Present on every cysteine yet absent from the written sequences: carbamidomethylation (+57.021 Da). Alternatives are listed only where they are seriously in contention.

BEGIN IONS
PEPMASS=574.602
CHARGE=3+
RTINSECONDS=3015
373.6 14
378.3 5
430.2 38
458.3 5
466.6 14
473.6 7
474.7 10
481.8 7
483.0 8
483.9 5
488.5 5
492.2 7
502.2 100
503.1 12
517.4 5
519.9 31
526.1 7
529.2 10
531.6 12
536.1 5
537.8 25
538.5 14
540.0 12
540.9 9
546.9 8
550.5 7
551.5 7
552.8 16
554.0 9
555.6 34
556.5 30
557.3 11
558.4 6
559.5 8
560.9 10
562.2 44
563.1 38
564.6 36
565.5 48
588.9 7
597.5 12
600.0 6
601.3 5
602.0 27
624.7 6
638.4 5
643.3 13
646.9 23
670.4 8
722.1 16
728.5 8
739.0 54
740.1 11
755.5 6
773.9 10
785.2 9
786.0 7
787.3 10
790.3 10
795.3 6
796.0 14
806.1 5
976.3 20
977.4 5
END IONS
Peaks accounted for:
430.2 y3 +YNK(+6.02)
529.2 y4 +V
643.3 y5 +N
790.3 y6 +F
976.3 y7 +W
602.0 y9^2+ +PE
670.4 y10^2+ +H
739.0 y11^2+ +H
796.0 y12^2+ +N
519.9 b4
373.6 b6^2+ +PE
466.6 b7^2+ +W
540.0 b8^2+ +F
597.5 b9^2+ +N
646.9 b10^2+ +V
728.5 b11^2+ +Y
785.2 b12^2+ +N
977.4 y7 M+1
Sequence: MNHHPEWFNVYNK(+6.02)
Estimated probability: 99%
Modified residues: a heavy SILAC label on K13; Chemical formula: C73[13C]6H106N22O20S; Theoretical neutral mass: 1720.7876 Da; Bonds covered: 11 of 12; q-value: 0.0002; Protein: Pterin-4-alpha-carbinolamine dehydratase 2 (Pcbd2, Q9CZL5); Position in protein: 93-105; Organism: Mus musculus; Neutral mass: 1720.784 Da; Order not fixed by the main ion series: P5-E6

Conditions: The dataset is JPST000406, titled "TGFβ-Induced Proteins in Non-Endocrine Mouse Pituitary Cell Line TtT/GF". This one is from Mus musculus. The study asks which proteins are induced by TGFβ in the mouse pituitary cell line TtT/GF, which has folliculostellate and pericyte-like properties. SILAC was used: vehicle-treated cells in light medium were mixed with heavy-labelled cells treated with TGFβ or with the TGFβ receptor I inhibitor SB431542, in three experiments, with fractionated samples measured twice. Conditions of this sample: strain: TtT/GF; material: cultured cells; silac mix: vehicle (light) and TGFβ (heavy); fraction: fraction 15. Cleavage enzyme: trypsin. Instrument | LTQ Orbitrap. MS2 resolution: low (0.5 m/z tolerance).